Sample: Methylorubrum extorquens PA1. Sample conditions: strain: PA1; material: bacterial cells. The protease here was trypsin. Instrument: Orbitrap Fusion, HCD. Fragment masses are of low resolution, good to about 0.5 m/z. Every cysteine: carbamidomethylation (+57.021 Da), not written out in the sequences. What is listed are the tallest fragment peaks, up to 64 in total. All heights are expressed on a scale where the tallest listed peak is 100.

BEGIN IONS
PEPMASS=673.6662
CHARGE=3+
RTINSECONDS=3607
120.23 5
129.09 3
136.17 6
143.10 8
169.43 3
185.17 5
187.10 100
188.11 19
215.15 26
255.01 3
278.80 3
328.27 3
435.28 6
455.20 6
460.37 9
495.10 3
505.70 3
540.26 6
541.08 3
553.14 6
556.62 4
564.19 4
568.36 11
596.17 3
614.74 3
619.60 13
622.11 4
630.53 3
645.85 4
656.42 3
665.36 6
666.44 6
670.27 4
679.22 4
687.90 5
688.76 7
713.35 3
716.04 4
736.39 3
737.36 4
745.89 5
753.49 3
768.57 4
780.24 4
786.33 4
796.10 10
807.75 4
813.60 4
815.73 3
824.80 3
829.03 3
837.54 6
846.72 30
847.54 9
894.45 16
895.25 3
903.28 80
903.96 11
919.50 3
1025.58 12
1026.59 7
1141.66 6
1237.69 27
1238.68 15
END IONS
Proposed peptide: TILTTDHPN[Deamidated]GGVFTEYPR
How sure: 80%
Measured neutral mass: 2017.977 Da
What each peak is:
| m/z | ion |
|---|---|
| 435.28 | y_3 |
| 665.36 | y_5 |
| 1025.58 | y_9 |
| 1237.69 | y_11 |
| 619.60 | y_11^2 |
| 687.90 | y_12^2 |
| 796.10 | y_14^2 |
| 846.72 | y_15^2 |
| 903.28 | y_16^2 |
| 215.15 | b_2 |
| 328.27 | b_3 |
| 187.10 | a_2 |
| 120.23 | immonium F |
| 136.17 | immonium Y |
| 1026.59 | y_9 isotope |
| 1238.68 | y_11 isotope |